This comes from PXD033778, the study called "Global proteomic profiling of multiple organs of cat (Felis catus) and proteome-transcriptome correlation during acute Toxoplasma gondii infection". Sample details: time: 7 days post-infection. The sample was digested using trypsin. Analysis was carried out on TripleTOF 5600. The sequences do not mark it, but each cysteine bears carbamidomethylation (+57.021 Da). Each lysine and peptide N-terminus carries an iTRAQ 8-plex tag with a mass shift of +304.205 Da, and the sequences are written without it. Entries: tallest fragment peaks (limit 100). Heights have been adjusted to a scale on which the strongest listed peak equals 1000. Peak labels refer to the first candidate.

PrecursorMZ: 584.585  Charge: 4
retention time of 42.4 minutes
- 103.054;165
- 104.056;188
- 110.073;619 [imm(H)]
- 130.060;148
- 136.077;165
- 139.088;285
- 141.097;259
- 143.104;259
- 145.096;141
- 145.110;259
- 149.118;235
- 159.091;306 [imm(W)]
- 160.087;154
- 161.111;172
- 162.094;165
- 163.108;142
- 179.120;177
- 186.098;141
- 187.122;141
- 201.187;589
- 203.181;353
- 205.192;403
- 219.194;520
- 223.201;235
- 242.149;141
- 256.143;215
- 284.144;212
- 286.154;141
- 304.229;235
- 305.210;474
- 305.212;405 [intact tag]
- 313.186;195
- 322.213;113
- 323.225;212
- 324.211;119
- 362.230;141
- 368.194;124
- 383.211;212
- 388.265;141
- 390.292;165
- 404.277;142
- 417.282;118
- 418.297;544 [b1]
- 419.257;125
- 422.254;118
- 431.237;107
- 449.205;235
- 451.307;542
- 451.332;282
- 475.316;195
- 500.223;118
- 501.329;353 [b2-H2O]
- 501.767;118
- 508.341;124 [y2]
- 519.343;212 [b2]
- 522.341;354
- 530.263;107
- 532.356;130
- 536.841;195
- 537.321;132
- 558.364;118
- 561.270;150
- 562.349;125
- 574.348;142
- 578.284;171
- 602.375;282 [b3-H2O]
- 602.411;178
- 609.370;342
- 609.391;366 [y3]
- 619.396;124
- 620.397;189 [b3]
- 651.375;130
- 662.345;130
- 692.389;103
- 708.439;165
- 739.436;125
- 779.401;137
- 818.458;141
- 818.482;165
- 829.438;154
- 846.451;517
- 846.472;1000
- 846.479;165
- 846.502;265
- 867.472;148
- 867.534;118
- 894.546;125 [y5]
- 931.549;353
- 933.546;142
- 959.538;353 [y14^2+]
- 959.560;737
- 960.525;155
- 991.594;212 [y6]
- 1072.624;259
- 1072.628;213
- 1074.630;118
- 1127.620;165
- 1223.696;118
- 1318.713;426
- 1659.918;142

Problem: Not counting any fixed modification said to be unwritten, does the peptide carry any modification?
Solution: The answer is no.

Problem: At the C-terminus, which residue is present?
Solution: Lysine, K.

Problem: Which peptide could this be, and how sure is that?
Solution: LTTFQALQHPWVTGK (confidence 99%)

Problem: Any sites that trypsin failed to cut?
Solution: No, none.

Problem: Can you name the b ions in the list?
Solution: b1, b2 and b3.

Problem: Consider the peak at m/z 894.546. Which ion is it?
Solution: The ion observed at m/z 894.546 is y5. It represents the last 5 residues (WVTGK), charge 1+.